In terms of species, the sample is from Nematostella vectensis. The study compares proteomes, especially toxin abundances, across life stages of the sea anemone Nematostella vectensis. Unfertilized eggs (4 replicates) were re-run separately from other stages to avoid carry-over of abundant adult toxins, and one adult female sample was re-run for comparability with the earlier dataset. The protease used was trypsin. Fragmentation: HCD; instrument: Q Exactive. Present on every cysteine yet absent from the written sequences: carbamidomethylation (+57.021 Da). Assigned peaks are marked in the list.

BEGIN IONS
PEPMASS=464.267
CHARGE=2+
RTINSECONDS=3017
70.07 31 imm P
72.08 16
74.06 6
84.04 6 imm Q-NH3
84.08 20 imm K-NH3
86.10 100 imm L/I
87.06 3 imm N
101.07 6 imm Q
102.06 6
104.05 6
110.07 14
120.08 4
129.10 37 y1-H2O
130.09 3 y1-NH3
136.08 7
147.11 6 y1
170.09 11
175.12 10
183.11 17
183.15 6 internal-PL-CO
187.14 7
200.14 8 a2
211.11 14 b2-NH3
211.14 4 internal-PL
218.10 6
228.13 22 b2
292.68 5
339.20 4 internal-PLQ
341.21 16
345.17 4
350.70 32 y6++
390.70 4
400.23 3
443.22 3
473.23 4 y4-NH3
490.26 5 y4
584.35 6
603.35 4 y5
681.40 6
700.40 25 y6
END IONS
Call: LNPLQQSK, 98%
PTMs: none
Monoisotopic mass: 926.5185 Da
Matched intensity: 68%
Protein match: Neurexin-4 (NEMVEDRAFT_v1g240263, A7RRW5)
Residues: 783-790
Organism: Nematostella vectensis
Residues the ladder does not order: L1-N2, Q5-S7